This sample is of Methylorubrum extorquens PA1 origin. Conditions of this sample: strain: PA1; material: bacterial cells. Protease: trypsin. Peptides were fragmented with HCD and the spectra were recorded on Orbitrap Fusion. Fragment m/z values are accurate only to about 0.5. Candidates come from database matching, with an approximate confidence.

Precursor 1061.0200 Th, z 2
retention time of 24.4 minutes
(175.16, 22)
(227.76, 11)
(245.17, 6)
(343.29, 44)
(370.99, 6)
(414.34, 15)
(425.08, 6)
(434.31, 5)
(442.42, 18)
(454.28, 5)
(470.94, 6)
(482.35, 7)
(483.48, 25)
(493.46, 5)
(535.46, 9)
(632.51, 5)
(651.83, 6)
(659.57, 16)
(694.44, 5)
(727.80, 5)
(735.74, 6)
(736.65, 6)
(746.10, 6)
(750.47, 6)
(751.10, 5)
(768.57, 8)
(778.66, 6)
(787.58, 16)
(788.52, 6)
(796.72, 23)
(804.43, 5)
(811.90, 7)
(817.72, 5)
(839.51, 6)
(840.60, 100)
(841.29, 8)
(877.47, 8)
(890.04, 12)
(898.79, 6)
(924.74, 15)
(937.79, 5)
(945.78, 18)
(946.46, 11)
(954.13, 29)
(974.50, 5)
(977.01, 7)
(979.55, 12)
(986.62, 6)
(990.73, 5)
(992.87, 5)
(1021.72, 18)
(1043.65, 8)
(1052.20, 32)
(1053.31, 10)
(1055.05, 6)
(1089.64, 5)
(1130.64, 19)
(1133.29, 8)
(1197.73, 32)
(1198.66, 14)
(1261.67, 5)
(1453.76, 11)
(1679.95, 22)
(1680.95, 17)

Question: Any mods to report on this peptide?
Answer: The answer is no.

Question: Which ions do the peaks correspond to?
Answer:
- y1 +R, 175.16
- y4 +SGD, 434.31
- y7 +PAG, 659.57
- y8 +Q, 787.58
- y11 +GAA, 986.62
- y13 +PN, 1197.73
- y16 +GAK, 1453.76
- y18 +PE, 1679.95
- y19 2+ +V, 890.04
- y20 2+ +Q, 954.13
- b3 +VDQ, 343.29
- b4 +V, 442.42
- b8, 796.72
- b9 +K, 924.74
- b10 +P, 1021.72
- b13 2+ +NGA, 632.51
- b8-H2O, 778.66
- a4, 414.34
- a8, 768.57
- y18 2+ or y9-H2O, 840.60
- parent-H2O 2+, 1052.20
- y8 13C, 788.52
- y13 13C, 1198.66
- y18 13C, 1680.95

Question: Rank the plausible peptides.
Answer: VDQVPEGAKPNGAAQPAGSGDR - almost certain, 99%

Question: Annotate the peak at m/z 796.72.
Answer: The peak at m/z 796.72 is assigned to b8, which represents the first 8 residues (VDQVPEGA), charge 1+.